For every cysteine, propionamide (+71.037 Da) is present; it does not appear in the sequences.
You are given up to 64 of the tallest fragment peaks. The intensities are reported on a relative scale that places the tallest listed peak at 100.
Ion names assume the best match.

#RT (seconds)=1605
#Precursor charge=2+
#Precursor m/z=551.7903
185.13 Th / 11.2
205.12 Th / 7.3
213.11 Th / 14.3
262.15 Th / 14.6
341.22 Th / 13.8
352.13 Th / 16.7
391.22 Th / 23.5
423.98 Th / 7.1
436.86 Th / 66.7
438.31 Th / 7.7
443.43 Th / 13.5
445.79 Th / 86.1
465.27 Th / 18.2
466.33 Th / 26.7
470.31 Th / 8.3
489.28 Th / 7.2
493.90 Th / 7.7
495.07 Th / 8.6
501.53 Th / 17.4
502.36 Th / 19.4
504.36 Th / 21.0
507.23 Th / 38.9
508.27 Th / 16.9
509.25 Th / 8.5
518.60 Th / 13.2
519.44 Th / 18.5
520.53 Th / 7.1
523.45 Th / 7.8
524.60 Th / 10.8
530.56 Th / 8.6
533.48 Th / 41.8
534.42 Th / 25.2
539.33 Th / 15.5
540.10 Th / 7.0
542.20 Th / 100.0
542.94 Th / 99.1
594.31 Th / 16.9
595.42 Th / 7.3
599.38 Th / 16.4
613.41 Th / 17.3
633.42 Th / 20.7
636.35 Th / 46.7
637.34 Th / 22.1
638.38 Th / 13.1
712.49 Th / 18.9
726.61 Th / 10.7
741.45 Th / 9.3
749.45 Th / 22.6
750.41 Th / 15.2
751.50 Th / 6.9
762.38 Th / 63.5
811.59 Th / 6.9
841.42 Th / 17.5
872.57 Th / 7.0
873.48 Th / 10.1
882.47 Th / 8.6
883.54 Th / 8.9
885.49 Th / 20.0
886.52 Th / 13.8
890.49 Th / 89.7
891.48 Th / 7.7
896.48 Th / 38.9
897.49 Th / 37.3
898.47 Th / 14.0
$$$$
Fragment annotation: 262.15 y2, 391.22 y3, 504.36 y4, 633.42 y5, 762.38 y6, 890.49 y7, 445.79 y7^2+, 502.36 y8^2+, 213.11 b2, 341.22 b3, 470.31 b4, 599.38 b5, 712.49 b6, 841.42 b7, 872.57 y7-18, 873.48 y7-17, 185.13 a2, 542.94 precursor-18^2+, 891.48 y7 isotope
Best candidate: VIQEELESR (0.99)
PTMs: none | Calculated mass: 1101.5666 Da | Intensity explained: 40% | Stretches of unproven order: S8-R9

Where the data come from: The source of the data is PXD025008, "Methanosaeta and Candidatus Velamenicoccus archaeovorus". Recorded for this sample: run type: fraction series; organism: Methanosaeta and Candidatus Velamenicoccus archaeovorus (enrichment culture); material: cells; medium: methanogenic medium with limonene as carbon source; fraction: gel slice 10. The digestion used trypsin. MS instrument: LTQ Orbitrap Velos | fragmentation: CID. MS2 resolution: low (0.5 m/z tolerance).